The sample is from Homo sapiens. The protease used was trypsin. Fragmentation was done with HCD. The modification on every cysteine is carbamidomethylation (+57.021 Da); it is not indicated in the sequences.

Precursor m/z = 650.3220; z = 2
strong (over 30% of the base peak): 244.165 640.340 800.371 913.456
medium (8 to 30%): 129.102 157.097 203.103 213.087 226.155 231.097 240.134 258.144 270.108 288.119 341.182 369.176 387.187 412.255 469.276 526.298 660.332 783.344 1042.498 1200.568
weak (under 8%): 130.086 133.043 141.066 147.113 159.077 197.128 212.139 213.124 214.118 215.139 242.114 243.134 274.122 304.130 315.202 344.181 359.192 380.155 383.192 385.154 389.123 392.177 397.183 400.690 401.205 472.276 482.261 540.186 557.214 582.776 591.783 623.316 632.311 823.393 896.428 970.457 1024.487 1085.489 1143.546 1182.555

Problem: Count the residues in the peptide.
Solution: Its length is 13 residues.

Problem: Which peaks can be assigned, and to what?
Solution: 147.113 (y1 +K) | 244.165 (y2 +P) | 315.202 (y3 +A) | 412.255 (y4 +P) | 469.276 (y5 +G) | 526.298 (y6 +G) | 640.340 (y7 +N) | 800.371 (y8 +C) | 400.690 (y8²⁺) | 913.456 (y9 +I) | 1042.498 (y10 +E) | 1143.546 (y11 +T) | 1200.568 (y12 +G) | 157.097 (b2 +VG) | 258.144 (b3 +T) | 387.187 (b4 +E) | 130.086 (y1-NH3) | 226.155 (y2-H2O) | 623.316 (y7-NH3) | 783.344 (y8-NH3) | 392.177 (y8-NH3²⁺) | 896.428 (y9-NH3) | 1024.487 (y10-H2O) | 1182.555 (y12-H2O) | 591.783 (y12-H2O²⁺) | 240.134 (b3-H2O) | 369.176 (b4-H2O) | 482.261 (b5-H2O) | 129.102 (a2) | 359.192 (a4) | 141.066 (int GT-H2O) | 159.077 (int GT) | 203.103 (int TE-CO) | 213.087 (int TE-H2O) | 215.139 (int EI-CO) | 231.097 (int TE) | 243.134 (int EI) | 270.108 (int GTE-H2O) | 274.122 (int IC) | 288.119 (int GTE) | 344.181 (int TEI) | 389.123 (int CNGG) | 401.205 (int GTEI) | 133.043 (imm. C(cam))

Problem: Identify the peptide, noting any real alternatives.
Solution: VGTEICNGGPAPK
Probability correct: 99%

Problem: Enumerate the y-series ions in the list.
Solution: y1, y2, y3, y4, y5, y6, y7, y8, y9, y10, y11 and y12.